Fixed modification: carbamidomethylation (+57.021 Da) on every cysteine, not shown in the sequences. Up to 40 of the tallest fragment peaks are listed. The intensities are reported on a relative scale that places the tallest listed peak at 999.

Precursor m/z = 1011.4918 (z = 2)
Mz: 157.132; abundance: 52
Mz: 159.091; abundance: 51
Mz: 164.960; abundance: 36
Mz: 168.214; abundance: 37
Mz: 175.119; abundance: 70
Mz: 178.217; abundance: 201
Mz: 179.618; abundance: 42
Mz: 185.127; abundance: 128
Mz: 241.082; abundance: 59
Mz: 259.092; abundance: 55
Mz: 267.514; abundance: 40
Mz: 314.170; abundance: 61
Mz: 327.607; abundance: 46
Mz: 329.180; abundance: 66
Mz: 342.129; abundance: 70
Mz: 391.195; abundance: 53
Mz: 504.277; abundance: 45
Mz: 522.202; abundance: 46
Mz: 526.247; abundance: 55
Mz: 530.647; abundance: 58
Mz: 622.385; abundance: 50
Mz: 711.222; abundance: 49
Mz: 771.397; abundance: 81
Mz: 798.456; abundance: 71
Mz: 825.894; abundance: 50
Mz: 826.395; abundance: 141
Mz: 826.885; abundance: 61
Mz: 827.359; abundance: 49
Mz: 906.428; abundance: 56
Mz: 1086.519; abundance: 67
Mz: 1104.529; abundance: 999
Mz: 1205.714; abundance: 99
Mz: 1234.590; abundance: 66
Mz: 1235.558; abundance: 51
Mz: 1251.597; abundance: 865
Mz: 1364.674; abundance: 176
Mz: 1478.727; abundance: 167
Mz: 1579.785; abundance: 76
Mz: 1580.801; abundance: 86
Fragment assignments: y1 = 175.119 | y3 = 391.195 | y4 = 504.277 | y7 = 906.428 | y9 = 1104.529 | y10 = 1251.597 | y11 = 1364.674 | y12 = 1478.727 | y13 = 1579.785 | b2 = 185.127 | b3 = 314.170 | b7 = 771.397 | y9-H2O = 1086.519 | b5-H2O = 526.247 | a2 = 157.132 | internal EE-H2O = 241.082 | internal EE = 259.092 | internal TNI = 329.180 | immonium W = 159.091 | y13+i = 1580.801
Call: LAEETNIFPTSWELSER
Estimated confidence: firm
Alternatives: none
Elemental formula: C90H136N22O31 | Theoretical neutral mass: 2020.9742 Da | Matched intensity: 72% | Backbone bonds with an ion: 11 of 16 | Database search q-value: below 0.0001 | Source protein: Melanoregulin (MREG, Q8N565) | Protein positions: 149-165 | Species: Homo sapiens | Precursor neutral mass: 2020.969 Da

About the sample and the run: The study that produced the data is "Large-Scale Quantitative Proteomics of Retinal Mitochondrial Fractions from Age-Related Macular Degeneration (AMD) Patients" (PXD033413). Organism of origin: Homo sapiens. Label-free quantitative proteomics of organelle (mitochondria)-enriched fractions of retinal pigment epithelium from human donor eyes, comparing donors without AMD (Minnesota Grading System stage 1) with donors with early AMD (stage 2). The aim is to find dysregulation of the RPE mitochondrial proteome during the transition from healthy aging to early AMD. Cleavage enzyme: trypsin. Source instrument: Orbitrap Fusion Lumos.